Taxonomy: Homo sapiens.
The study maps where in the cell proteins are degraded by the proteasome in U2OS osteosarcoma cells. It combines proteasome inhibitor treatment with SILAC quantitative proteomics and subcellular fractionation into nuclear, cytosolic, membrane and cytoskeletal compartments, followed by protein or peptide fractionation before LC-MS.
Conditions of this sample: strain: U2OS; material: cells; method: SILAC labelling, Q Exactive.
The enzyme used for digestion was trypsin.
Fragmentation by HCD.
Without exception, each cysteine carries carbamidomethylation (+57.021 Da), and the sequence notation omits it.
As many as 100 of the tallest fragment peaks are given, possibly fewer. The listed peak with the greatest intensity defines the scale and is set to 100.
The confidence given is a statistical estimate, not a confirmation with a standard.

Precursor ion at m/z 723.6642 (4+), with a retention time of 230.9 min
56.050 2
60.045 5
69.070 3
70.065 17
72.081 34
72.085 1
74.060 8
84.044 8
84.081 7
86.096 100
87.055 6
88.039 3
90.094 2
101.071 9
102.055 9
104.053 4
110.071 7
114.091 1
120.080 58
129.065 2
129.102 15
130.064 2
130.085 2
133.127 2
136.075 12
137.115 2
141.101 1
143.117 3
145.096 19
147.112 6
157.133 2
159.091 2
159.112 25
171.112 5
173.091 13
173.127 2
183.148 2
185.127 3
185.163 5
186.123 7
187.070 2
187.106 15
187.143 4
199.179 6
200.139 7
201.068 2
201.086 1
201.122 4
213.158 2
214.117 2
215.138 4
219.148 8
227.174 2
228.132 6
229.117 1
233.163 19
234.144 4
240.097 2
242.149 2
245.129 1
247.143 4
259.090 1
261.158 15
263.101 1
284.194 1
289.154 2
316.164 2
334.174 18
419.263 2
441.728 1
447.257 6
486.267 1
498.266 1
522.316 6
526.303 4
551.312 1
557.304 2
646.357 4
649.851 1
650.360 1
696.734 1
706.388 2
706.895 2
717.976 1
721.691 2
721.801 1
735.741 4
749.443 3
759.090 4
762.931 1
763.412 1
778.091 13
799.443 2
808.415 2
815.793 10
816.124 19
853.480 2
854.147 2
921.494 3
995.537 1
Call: SVFILGASGETGRVLLKEILEQGLFSK
Conf.: 0.90
Calculated mass: 2890.6168 Da; Mass error: +3.8 ppm; Intensity explained: 71%; Bonds covered: 12 of 26; Source protein: Protein HTATIP2 (HTATIP2, Q9BUP3); Residues: 20-46; Organism: Homo sapiens; Neutral mass: 2890.628 Da; Order not fixed by the main ion series: S1-V2, A7-S8, G9-L16, K17-I19, E21-Q22, G23-F25
Peak assignments: imm L/I 86.096 | imm F 120.080 | imm V 72.081 | a2 159.112 | FI-CO internal 233.163 | y23³⁺ iso1 816.124 | b3 334.174 | FI internal 261.158 | b2 187.106 | y1-H2O 129.102 | y22³⁺ 778.091 | y23³⁺ 815.793 | imm Q 101.071 | imm E 102.055 | imm E-H2O 84.044 | y1²⁺ 74.060 | VF-CO internal 219.148 | imm K-NH3 84.081 | y1 147.112 | IL-CO internal 199.179 | b4 447.257 | VL-CO internal 185.163 | LG internal 171.112 | a1 60.045 | VF internal 247.143 | y11²⁺ 646.357 | y21³⁺ 759.090 | y2 234.144 | LG-CO internal 143.117 | y8 921.494 | y24³⁺ 853.480 | VL internal 213.158 | IL internal 227.174 | y1-NH3 130.085 | GA internal 129.065 | GE internal 187.070 | LGA internal 242.149 | y19³⁺ 706.388 | a4 419.263 | y7 808.415 | b3-H2O 316.164 | ILG internal 284.194 | y5 551.312